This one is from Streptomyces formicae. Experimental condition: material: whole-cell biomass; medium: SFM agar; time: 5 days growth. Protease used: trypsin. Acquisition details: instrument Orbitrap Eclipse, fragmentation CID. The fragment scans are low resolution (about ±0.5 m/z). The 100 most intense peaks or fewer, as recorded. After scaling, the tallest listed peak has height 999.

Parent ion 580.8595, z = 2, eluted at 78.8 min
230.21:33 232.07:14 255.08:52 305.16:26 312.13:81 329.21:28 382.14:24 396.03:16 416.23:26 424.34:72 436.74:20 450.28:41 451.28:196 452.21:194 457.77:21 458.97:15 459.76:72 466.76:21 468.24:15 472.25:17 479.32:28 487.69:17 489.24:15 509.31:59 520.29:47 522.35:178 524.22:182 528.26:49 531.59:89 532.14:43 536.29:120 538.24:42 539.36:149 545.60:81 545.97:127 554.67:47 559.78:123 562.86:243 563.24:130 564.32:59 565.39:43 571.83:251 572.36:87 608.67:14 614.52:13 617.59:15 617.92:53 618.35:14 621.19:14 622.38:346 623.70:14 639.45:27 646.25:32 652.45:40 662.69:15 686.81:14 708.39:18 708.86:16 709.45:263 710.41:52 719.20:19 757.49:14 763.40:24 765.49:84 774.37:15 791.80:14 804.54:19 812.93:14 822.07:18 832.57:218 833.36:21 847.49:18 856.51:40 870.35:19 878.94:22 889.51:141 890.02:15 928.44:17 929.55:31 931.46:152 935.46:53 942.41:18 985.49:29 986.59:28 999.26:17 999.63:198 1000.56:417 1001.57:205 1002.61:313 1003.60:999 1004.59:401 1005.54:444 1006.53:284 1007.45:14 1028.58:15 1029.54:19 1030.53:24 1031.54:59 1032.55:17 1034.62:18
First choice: [TMTpro]-FGLPLGPR
Estimated confidence: high, 99%
Alternative assignments: none
Formula: C49[13C]7H90N12[15N]2O12
Error: +0.5 ppm
Bonds covered: 6 of 7
Species: Streptomyces formicae
Annotated peaks: b3 (622.38), y7 (709.45), parent-H2O++ (571.83), b5 (832.57), y5-NH3 (522.35), y5 (539.36), b6 (889.51), y3-NH3 (312.13), a1 (424.34), b2 (509.31), y2-NH3 (255.08), y7 13C (710.41), y6 (652.45), y3 (329.21), b7 (986.59)